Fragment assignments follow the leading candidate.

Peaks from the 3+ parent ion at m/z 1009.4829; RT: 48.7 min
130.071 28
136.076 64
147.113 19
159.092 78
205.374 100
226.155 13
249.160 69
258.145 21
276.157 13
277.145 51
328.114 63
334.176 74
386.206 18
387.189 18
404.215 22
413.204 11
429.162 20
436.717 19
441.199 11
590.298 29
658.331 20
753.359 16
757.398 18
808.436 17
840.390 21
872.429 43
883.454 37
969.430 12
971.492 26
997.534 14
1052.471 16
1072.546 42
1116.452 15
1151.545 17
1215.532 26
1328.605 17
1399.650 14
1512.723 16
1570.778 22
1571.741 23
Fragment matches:
ion	m/z
y2-NH3^2+	130.071
Y immonium	136.076
y1	147.113
W immonium	159.092
y2-H2O	258.145
y2	276.157
int. PDD	328.114
y3-H2O	386.206
y3-NH3	387.189
y3	404.215
int. DVTP	413.204
int. TPDD	429.162
b8^2+	436.717
b4-NH3	441.199
y4	590.298
b6	658.331
y5	753.359
b7	757.398
y6	840.390
b8	872.429
y7	969.430
b9	971.492
y8-CH4SO	1052.471
b10	1072.546
y8	1116.452
y9	1215.532
y10	1328.605
b13	1399.650
b14	1512.723
Proposed sequence: M(+15.99)RGPTVVDVTPDDLWIVM(+15.99)ESYWQEK (0.99)
Modifications: oxidation on M1 and oxidation on M18
Monoisotopic mass: 3025.4201 Da
Share of listed intensity explained: 63%
From protein: DNA-directed RNA polymerase subunit beta (PF1564, Q8U0M3)
Measured neutral mass: 3025.427 Da
Stretches of unproven order: M1-V6, P11-D13

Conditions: The sample was obtained from Pyrococcus furiosus. Sample conditions: material: His-tag affinity eluate from cell lysate; genotype: His-tagged rpoD (RNA polymerase subunit D); treatment: pulldown bait: His-tagged RNA polymerase; time: 12 hours growth; medium: half-strength SME with yeast extract, peptone, pyruvate; setting: 95 °C, anaerobic. The sample was digested using trypsin. Measured on Q Exactive HF.